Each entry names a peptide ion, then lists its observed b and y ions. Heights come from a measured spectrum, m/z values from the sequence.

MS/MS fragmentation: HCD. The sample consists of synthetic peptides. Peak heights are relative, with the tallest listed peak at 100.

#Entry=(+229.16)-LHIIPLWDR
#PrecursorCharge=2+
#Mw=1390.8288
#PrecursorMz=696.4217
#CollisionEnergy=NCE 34
m/z|Int.|annotation
175.119|100|y1
343.254|96|b1
706.481|76|b4
593.397|63|b3
480.313|62|b2
686.362|55|y5
1049.589|47|y8
799.446|33|y6
912.530|30|y7
525.298|19|y8++
1217.724|17|b8
353.744|7|b4++
402.271|6|b5++
476.225|6|y3
916.618|6|b6
290.146|4|y2
458.813|4|b6++
803.534|4|b5

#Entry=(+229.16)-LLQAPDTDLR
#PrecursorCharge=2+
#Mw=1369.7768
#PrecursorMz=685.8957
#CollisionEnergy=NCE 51
m/z|Int.|annotation
288.203|100|y2
175.119|71|y1
343.254|56|b1
456.338|33|b2
584.397|26|b3
504.278|5|y4
655.434|4|b4
403.230|2|y3
716.357|2|y6

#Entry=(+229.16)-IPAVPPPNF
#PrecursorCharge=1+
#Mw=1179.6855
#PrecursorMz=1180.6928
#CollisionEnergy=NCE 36
m/z|Int.|annotation
474.235|100|y4
343.254|69|b1
511.344|65|b3
571.287|36|y5
610.413|28|b4
377.182|23|y3
440.307|10|b2
280.129|6|y2
707.465|1|b5

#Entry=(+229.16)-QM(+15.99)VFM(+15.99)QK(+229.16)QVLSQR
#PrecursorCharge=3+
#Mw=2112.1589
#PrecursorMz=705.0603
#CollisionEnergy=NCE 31
m/z|Int.|annotation
175.119|100|y1
358.229|40|b1
730.421|20|y6
805.944|20|b9++
862.486|20|b10++
906.002|20|b11++
970.031|20|b12++

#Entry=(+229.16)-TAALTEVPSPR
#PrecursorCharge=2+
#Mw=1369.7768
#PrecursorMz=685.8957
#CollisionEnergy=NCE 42
m/z|Int.|annotation
555.325|100|y5
473.292|92|b3
816.466|84|b6
331.218|62|b1
402.255|62|b2
456.257|62|y4
586.376|60|b4
175.119|51|y1
272.172|48|y2
687.424|43|b5
915.535|24|b7
1040.573|21|y10
785.415|16|y7
969.536|14|y9
898.499|13|y8
684.367|8|y6
1196.672|6|b10
359.204|5|y3
1099.620|2|b9

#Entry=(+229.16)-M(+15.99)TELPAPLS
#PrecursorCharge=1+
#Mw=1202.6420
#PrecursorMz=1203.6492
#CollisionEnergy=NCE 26
m/z|Int.|annotation
720.380|100|b4
888.470|54|b6
607.296|29|b3
1098.607|20|b8
484.277|8|y5
316.187|6|y3
817.433|6|b5
377.206|5|b1
597.361|4|y6
478.253|3|b2
985.523|2|b7